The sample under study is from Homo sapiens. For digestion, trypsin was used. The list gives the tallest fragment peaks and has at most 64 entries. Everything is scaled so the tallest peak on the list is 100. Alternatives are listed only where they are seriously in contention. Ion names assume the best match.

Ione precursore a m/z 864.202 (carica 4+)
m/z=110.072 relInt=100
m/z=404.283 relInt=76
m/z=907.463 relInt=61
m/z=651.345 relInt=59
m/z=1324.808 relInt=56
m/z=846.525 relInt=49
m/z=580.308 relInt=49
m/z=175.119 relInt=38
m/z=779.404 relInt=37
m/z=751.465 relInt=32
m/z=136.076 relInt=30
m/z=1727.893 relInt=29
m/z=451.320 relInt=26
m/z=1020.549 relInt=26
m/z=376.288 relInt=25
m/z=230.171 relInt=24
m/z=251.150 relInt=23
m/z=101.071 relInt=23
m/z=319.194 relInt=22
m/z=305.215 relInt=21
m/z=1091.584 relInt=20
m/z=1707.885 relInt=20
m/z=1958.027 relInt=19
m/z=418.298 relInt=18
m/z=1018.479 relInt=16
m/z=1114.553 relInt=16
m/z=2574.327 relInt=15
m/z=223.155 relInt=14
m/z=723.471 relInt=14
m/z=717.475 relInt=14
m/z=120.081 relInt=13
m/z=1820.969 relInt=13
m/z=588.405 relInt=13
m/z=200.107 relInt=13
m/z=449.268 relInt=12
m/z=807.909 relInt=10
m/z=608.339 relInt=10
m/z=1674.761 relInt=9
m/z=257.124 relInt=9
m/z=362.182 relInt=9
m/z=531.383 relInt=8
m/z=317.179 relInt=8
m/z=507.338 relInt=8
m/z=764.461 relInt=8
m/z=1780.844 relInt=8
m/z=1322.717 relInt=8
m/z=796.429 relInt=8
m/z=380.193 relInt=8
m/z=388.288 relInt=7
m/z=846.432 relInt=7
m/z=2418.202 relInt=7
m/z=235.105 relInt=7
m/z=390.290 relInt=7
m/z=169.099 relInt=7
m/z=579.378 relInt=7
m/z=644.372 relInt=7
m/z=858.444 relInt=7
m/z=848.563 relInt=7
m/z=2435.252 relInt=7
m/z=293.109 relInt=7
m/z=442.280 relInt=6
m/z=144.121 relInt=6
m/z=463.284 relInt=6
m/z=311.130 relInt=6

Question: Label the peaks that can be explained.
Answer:
| m/z | ion |
|---|---|
| 101.071 | imm. Q |
| 110.072 | imm. H |
| 136.076 | imm. Y |
| 175.119 | y1 |
| 305.215 | intact tag |
| 362.182 | int(EIH-H2O) |
| 380.193 | int(EIH) |
| 449.268 | b2 |
| 580.308 | b3 |
| 651.345 | b4 |
| 779.404 | b5 |
| 848.563 | y4 |
| 907.463 | b6 |
| 1020.549 | b7 |
| 1091.584 | b8 |
| 1322.717 | y8 |
| 1707.885 | y11 |
| 1820.969 | y12 |
| 1958.027 | y13 |

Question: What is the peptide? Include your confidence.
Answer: [TMTpro]-SGMAQQIAYEIHLEQQSEEELQK[TMTpro]R
Est. probability: 99%
Next best: none close